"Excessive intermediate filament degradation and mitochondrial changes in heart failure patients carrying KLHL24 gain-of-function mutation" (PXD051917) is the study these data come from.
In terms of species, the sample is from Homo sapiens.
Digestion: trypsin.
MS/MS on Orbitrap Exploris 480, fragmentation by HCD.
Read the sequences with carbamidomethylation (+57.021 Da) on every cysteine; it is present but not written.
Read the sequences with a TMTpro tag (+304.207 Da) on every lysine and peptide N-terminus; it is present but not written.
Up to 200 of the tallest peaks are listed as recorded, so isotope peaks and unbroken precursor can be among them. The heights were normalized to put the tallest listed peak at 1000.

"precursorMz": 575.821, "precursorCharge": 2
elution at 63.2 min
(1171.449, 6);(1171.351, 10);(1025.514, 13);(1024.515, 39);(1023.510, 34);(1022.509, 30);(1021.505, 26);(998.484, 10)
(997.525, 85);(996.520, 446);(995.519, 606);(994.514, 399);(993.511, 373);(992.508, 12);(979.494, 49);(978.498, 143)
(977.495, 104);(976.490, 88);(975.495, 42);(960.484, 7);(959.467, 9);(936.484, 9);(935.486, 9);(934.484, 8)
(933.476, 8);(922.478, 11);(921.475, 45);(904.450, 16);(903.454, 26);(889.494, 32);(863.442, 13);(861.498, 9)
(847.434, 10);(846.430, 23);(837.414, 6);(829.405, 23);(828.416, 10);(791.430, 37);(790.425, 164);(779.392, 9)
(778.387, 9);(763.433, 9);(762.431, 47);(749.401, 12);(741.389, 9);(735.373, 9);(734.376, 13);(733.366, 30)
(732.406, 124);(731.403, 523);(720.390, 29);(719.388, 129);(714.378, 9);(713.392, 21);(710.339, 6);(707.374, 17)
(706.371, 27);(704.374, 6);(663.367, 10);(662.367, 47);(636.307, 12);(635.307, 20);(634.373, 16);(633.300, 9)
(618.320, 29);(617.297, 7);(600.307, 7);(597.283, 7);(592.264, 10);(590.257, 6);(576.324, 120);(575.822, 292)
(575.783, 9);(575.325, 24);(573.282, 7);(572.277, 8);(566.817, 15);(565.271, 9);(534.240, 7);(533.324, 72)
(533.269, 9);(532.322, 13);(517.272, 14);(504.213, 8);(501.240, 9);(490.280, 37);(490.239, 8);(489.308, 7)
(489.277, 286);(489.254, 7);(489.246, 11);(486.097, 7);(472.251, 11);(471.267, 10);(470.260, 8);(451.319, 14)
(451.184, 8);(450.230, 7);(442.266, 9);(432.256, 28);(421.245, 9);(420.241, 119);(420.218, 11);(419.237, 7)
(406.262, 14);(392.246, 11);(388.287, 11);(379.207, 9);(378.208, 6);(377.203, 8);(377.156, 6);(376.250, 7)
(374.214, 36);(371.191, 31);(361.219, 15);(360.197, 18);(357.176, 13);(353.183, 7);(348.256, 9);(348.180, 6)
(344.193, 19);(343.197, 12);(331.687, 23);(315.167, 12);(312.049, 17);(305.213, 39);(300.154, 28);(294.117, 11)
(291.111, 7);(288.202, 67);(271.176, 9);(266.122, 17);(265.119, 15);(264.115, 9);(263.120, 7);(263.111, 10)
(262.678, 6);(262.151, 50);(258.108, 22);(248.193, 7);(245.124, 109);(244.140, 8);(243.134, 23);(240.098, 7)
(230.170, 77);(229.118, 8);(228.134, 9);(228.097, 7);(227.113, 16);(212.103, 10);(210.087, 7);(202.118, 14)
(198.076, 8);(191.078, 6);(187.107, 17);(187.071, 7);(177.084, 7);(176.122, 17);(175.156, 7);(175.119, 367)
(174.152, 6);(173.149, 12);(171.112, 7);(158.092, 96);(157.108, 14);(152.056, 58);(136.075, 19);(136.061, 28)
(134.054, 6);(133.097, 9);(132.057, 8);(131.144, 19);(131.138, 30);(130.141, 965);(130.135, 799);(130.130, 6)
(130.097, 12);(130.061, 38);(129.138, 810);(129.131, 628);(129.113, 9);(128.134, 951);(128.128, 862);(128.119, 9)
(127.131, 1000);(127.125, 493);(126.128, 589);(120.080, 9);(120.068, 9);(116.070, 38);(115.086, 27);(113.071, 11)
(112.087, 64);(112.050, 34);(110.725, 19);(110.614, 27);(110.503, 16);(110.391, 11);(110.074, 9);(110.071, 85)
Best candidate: DLEGAVSR
Confidence: 99%
Calculated mass: 1149.6314 Da | Intensity explained: 71% | Bond coverage: 7 of 7 | Organism: Homo sapiens | Observed mass: 1149.627 Da | Order not shown by the fragments: none
Annotated peaks:
112.09: imm(R-NH3)
126.13: tag reporter
127.13: tag reporter
127.13: tag reporter
128.13: tag reporter
128.13: tag reporter
129.11: imm(R)
129.13: tag reporter
129.14: tag reporter
130.13: tag reporter
130.14: tag reporter
130.14: tag reporter
131.14: tag reporter
131.14: tag reporter
157.11: y1-H2O
158.09: y1-NH3
175.12: y1
176.12: y1+i
228.13: int. GAV
240.10: int. EGA-H2O
244.14: y2-H2O
245.12: y2-NH3
258.11: int. EGA
262.15: y2
300.15: int. LEG
305.21: tag ion
315.17: int. GAVS
344.19: y3-NH3
357.18: int. EGAV
361.22: y3
371.19: int. LEGA
392.25: a1
420.24: b1
421.25: b1+i
432.26: y4
471.27: y5-H2O
472.25: y5-NH3
489.28: y5
490.28: y5+i
533.32: b2
566.82: precursor-H2O^2
575.82: precursor^2
576.32: precursor^2+i
600.31: y6-H2O
618.32: y6
634.37: a3
662.37: b3
663.37: b3+i
713.39: y7-H2O
714.38: y7-NH3
719.39: b4
720.39: b4+i
731.40: y7
732.41: y7+i
762.43: a5
763.43: a5+i
790.43: b5
791.43: b5+i
861.50: a6
889.49: b6